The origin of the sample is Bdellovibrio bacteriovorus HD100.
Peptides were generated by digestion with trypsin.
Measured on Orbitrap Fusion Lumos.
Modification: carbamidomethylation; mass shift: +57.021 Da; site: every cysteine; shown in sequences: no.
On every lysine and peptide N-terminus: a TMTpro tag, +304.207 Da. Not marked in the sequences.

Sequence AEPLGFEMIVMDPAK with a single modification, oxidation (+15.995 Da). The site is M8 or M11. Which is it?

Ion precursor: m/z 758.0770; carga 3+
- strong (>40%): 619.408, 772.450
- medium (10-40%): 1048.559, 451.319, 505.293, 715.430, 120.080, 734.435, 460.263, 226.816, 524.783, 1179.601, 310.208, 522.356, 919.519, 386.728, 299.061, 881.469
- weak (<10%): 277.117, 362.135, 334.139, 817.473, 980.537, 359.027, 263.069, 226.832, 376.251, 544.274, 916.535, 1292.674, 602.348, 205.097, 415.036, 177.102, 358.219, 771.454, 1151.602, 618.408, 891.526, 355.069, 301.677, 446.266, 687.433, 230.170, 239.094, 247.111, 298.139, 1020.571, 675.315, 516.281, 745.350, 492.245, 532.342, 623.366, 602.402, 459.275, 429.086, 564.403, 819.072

The modification is located at M11, i.e. AEPLGFEMIVM[+15.9949]DPAK. y5 at 881.469, y6 at 980.537 and b8 at 1179.601: consistent with M11, not with M8.

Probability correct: 99%
Ions assigned: 120.08 = Imm-F, 177.10 = GF-CO internal, 205.10 = GF internal, 247.11 = VM[+15.9949] internal, 263.07 = M[+15.9949]D internal, 277.12 = FE internal, 310.21 = y3^2, 334.14 = GFE internal, 362.14 = VM[+15.9949]D internal, 376.25 = b1, 451.32 = y1, 505.29 = b2, 522.36 = y2, 544.27 = PLGFE internal, 602.35 = b3, 619.41 = y3, 675.32 = PLGFEM internal, 687.43 = a4, 715.43 = b4, 734.44 = y4, 772.45 = b5, 817.47 = y5-CH4SO, 881.47 = y5, 891.53 = a6, 916.54 = y6-CH4SO, 919.52 = b6, 980.54 = y6, 1020.57 = a7, 1048.56 = b7, 1151.60 = a8, 1179.60 = b8, 1292.67 = b9